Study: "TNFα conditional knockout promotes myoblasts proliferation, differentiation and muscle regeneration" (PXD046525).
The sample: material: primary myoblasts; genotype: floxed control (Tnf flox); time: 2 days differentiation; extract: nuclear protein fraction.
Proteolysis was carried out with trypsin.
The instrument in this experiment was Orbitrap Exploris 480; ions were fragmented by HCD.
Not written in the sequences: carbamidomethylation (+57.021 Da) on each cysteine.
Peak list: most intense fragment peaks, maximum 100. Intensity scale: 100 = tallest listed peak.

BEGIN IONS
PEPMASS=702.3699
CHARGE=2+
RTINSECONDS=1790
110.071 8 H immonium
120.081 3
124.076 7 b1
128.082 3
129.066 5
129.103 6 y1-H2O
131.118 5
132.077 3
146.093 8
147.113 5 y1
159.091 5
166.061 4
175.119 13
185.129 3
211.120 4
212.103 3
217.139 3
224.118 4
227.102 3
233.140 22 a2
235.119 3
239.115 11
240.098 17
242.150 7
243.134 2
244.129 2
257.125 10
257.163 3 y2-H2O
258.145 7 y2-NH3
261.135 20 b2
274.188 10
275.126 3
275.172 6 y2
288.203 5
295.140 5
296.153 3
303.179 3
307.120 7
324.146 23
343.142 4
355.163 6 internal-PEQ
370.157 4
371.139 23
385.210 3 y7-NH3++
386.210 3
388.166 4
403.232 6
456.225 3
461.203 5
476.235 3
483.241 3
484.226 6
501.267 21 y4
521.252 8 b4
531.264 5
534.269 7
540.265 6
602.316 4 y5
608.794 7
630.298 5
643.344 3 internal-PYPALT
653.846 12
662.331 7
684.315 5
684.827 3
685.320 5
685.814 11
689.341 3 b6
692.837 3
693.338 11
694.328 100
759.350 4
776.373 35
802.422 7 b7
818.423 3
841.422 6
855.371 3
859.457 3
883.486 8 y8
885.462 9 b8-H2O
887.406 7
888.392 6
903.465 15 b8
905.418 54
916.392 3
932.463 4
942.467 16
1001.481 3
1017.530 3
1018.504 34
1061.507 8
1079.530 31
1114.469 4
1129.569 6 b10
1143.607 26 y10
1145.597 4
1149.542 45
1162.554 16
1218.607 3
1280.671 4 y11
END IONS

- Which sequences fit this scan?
  [Delta:H(2)C(2)]-PHPYPALTPEQK
Estimated confidence: 0.85
Competing matches: none in contention

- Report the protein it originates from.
  Fructose-bisphosphate aldolase A (Aldoa, P05064), residues 2 to 13.

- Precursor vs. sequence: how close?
  That is an error of +0.5 ppm, since the calculated m/z is 702.3695.

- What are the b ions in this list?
  b1, b2, b4, b6, b7, b8 and b10.

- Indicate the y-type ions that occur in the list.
  y1, y2, y4, y5, y8, y10 and y11.